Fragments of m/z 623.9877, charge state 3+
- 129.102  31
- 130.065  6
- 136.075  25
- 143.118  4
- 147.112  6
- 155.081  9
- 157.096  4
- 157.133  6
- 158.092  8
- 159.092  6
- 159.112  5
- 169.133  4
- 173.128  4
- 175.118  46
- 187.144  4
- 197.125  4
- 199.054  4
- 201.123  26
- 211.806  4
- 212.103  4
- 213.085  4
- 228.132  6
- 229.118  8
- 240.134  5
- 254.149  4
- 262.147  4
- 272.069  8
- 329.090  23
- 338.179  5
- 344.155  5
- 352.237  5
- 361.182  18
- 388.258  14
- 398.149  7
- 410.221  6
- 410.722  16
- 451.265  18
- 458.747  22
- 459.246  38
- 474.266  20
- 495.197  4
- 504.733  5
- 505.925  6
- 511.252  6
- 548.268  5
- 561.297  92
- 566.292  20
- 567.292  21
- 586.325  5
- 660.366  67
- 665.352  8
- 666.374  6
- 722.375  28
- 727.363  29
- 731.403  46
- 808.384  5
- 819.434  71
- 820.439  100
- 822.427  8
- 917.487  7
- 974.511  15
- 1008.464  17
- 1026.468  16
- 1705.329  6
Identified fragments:
m/z 819.43: y7+
m/z 175.12: y1+
m/z 722.38: y6+
m/z 136.08: Y immonium
m/z 458.75: y8++
m/z 566.29: y4+
m/z 451.27: y3+
m/z 158.09: y1-NH3+
m/z 410.22: y7++
m/z 338.18: y2+
m/z 254.15: internal-PGV
Call: (+42.01)-PVTLRC(+57.02)QGPPGVDLYR, 0.90
Modifications: acetylation on the N-terminus and carbamidomethylation on C6 | Formula: C82H132N24O24S | Error: -8.2 ppm | Intensity explained: 24% | Observed mass: 1868.941 Da | Order taken from the database: P1-G8, G11-V12

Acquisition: Sample: Homo sapiens. Sample details: material: urine; method: MStern blot, Q Exactive, 75 min gradient, DDA. Digestion protease: trypsin. How were the ions fragmented? By HCD.